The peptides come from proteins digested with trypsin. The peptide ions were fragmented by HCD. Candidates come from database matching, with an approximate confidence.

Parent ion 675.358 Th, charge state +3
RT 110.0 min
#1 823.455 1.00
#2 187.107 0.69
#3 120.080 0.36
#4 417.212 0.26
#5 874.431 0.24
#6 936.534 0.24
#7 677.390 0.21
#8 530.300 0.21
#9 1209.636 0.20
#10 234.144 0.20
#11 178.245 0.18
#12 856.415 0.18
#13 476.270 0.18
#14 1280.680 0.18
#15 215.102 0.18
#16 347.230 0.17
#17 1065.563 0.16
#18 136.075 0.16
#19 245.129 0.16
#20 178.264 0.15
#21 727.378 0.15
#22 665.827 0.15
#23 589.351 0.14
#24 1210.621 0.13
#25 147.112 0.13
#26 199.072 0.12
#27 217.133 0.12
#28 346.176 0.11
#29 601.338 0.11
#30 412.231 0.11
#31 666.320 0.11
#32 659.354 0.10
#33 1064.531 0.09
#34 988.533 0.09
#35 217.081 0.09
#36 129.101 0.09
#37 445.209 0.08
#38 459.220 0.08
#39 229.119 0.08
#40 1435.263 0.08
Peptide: DVPFTAIAGSEIFSLELSK (prob. 0.99)
Mods: none
Formula: C93H146N20O30
Calculated mass: 2023.0514 Da
Cleavages seen: 12 of 18
Order taken from the database: D1-V2, P3-F4, T5-I7, G9-S10, F13-S14
Peak identities: 120.080 immonium F, 129.101 y1-H2O+, 147.112 y1+, 187.107 a2+, 199.072 int(SE-H2O), 215.102 b2+, 217.081 int(SE), 217.133 int(PF-CO), 234.144 y2+, 245.129 int(PF), 346.176 int(PFT), 347.230 y3+, 412.231 y7++, 417.212 int(PFTA), 459.220 b4+, 476.270 y4+, 589.351 y5+, 659.354 y6-NH3+, 823.455 y7+, 936.534 y8+, 1065.563 y9+, 1209.636 y11+, 1280.680 y12+